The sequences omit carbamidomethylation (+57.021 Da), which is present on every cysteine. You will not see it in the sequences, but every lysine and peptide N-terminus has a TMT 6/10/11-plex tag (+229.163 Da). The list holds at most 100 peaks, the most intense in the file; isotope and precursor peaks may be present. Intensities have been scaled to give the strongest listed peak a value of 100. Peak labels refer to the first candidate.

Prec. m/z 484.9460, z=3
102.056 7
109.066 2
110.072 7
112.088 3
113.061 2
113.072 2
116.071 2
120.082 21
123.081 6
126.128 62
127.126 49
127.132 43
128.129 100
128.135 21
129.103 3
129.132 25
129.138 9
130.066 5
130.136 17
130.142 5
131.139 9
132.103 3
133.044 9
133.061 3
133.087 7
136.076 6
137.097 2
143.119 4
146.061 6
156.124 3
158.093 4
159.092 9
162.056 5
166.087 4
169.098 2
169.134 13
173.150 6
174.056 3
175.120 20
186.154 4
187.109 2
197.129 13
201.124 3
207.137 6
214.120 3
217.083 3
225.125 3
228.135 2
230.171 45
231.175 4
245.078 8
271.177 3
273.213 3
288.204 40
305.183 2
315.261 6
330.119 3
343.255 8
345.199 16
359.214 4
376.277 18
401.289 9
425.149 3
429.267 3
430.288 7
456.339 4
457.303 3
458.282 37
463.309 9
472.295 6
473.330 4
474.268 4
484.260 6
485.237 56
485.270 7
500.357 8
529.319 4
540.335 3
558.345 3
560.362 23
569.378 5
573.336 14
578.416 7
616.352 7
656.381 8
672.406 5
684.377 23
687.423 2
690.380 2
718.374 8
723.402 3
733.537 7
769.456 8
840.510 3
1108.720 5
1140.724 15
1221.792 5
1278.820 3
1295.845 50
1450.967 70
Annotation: 175.120: y1, 288.204: y2, 474.268: y4, 573.336: y5, 672.406: y6, 769.456: y7, 345.199: b1, 458.282: b2, 684.377: b4, 158.093: y1-NH3, 271.177: y2-NH3, 430.288: a2, 656.381: a4, 102.056: E immonium, 112.088: R-NH3 immonium, 230.171: tag ion, 126.128: reporter, 127.126: reporter, 127.132: reporter, 128.129: reporter, 128.135: reporter, 129.132: reporter, 129.138: reporter, 130.136: reporter, 130.142: reporter, 131.139: reporter, 231.175: tag ion iso1
Best candidate: DLPEPVVADLR, 0.99
PTMs: only the fixed ones; Elemental formula: C62[13C]4H110N15[15N]O20; Theoretical neutral mass: 1451.8187 Da; Precursor mass error: -1.7 ppm; Intensity explained: 51%; Bonds covered: 8 of 10; Protein: Proline--tRNA ligase (proS, Q0K6Q0); Species: Cupriavidus necator

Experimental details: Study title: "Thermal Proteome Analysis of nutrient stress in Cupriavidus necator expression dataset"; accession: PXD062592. Derived from Cupriavidus necator H16. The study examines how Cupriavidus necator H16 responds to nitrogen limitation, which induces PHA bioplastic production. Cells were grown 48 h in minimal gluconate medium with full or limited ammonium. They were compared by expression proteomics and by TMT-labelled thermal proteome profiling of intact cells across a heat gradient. Recorded for this sample: strain: H16; material: cells. Proteins were digested with trypsin. The spectra were recorded on Q Exactive. Fragment m/z values are singly charged equivalents where a charge could be assigned, and as recorded otherwise.